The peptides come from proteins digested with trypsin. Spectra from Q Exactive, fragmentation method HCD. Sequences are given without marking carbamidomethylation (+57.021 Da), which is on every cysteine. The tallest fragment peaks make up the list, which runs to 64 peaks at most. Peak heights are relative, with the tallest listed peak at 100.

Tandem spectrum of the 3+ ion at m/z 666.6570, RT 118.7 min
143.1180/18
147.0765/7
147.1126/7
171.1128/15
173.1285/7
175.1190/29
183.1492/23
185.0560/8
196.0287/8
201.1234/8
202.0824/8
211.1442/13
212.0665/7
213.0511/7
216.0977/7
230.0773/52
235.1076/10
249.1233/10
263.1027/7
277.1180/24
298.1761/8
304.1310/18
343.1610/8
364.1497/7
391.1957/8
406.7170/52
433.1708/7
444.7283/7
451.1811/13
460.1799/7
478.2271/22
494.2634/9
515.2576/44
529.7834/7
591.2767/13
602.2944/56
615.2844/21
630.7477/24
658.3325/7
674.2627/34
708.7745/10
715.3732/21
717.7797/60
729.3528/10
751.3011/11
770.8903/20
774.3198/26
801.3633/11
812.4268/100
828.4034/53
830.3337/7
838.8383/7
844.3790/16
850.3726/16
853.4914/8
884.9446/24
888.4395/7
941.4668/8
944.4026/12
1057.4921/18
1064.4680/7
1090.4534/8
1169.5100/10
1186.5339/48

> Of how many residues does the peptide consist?
18 residues long.

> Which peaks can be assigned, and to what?
175.1190: y1 +R, 515.2576: y4 +PQD, 602.2944: y5 +S, 715.3732: y6 +L, 812.4268: y7 +P, 406.7170: y7(2+), 941.4668: y8 +E, 770.8903: y14(2+), 828.4034: y15(2+) +D, 884.9446: y16(2+) +L, 230.0773: b2 +DN, 343.1610: b3 +L, 944.4026: b9, 1057.4921: b10 +L, 1186.5339: b11 +E, 212.0665: b2-18, 213.0511: b2-17, 1169.5100: b11-17, 202.0824: a2, 173.1285: SL-28 internal, 183.1492: PL-28 internal, 201.1234: SL internal, 211.1442: PL internal, 298.1761: PLS internal

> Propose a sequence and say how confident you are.
#1 DNLDADRGSLEPLSPQDR (0.99)
Likely interfering peptide: SSFELSSGGDDDWHSSER [z=3] - 391.1957: y3, 451.1811: b4, 478.2271: y4, 615.2844: y5, 801.3633: y6